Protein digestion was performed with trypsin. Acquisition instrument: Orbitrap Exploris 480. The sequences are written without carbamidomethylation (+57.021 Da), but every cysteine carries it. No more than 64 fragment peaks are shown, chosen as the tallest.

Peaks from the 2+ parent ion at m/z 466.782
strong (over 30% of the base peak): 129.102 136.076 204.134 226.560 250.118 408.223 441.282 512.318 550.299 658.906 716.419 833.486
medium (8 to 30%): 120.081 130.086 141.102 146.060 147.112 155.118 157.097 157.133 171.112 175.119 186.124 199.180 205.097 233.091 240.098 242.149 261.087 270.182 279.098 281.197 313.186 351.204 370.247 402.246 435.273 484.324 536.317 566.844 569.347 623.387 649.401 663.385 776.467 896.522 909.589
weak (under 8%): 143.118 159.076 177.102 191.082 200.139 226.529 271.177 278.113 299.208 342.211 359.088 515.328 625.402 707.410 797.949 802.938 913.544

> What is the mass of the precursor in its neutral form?
The m/z less the proton mass (1.00728), all multiplied by 2, is 931.549 Da.

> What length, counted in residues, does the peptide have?
Residue count: 8.

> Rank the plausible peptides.
VGLIDLFR 99%

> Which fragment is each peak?
ion	m/z
y1	175.119
y3	435.273
y4	550.299
y5	663.385
y6	776.467
y7	833.486
b2	157.097
b3	270.182
a2	129.102
imm. F	120.081